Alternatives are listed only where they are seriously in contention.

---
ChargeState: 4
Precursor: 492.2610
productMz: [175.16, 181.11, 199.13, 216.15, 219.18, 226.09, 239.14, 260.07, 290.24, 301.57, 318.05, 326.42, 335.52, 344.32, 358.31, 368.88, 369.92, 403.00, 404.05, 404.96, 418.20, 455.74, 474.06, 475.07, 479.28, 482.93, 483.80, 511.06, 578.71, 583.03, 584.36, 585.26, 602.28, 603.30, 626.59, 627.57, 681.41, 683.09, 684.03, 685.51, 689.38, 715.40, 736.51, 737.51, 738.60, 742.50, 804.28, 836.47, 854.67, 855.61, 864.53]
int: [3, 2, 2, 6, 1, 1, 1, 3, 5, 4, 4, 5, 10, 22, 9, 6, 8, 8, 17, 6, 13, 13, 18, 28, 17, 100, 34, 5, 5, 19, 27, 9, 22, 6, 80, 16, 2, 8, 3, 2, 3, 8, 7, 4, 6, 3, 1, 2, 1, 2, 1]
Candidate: SQKEEISD[Carbamidomethyl]QKPIEHIK
Estimated probability: 65%
Alternative assignments: SQKEEISDQK[Carbamidomethyl]PIEHIK (prob. 5%)
Same sequence; the site is what is uncertain.
Fragment matches for the first candidate: b2 216.15; b3 344.32; b6++ 358.31; y6++ 368.88; y10+++ 418.20; y11+++ 455.74; y9++ 583.03; b5-H2O or y14+++ 584.36; b5 602.28; b5 13C 603.30; y10++ 626.59; y11++ 683.09; b6 715.40; y6 736.51; y6 13C 737.51; y7 864.53

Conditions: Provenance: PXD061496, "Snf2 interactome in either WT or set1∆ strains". Sample species: Saccharomyces cerevisiae. The study asks whether the histone H3K4 methyltransferase complex SET1C/COMPASS interacts with and methylates the SWI/SNF remodeler subunit Snf2 in vivo. GFP-tagged Snf2 was affinity-purified with GFP nanobodies from wild-type and set1 deletion yeast strains (three biological replicates each, plus untagged controls), and co-purifying proteins and modifications were identified by LC-MS/MS. Experimental condition: material: Snf2-GFP affinity purification; extract: GFP nanobody pull-down, in-gel trypsin digest. The protease here was trypsin. Acquisition was done on Orbitrap Fusion. Fragments were measured at unit resolution, so match them within 0.5 m/z.